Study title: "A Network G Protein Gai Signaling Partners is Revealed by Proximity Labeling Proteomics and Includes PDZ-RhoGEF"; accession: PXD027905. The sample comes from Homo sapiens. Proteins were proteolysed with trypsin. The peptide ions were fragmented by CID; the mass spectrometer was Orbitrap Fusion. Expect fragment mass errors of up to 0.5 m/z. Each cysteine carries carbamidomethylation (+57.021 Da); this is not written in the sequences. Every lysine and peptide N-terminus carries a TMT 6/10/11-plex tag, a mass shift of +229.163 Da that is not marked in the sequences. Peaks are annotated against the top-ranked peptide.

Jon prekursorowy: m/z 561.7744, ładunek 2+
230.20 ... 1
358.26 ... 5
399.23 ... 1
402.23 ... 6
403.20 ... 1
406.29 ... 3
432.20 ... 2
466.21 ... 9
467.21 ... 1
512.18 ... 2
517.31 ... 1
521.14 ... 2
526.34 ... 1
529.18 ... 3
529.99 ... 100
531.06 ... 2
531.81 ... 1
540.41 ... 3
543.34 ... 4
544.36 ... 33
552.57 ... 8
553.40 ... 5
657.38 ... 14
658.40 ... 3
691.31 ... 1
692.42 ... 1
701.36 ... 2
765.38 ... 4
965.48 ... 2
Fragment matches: 466.21 y4, 765.38 y7 +PSD, 358.26 b1 +Q, 657.38 b4 +PSD, 467.21 y4 iso1, 658.40 b4 iso1
Proposed sequence: QPSDM(+15.99)GSR
Match confidence: probable, 90%
Other possibilities: none
PTMs: oxidation on M5
Molecular formula: C41[13C]4H76N13[15N]O17S
Precursor error: +0.4 ppm
Explained intensity: 16%
Cleavages seen: 2 of 7
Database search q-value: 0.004
Protein: Signal-induced proliferation-associated 1-like protein 3 (SIPA1L3, O60292)
Position in protein: 1401-1408
Taxon: Homo sapiens
Precursor neutral mass: 1121.534 Da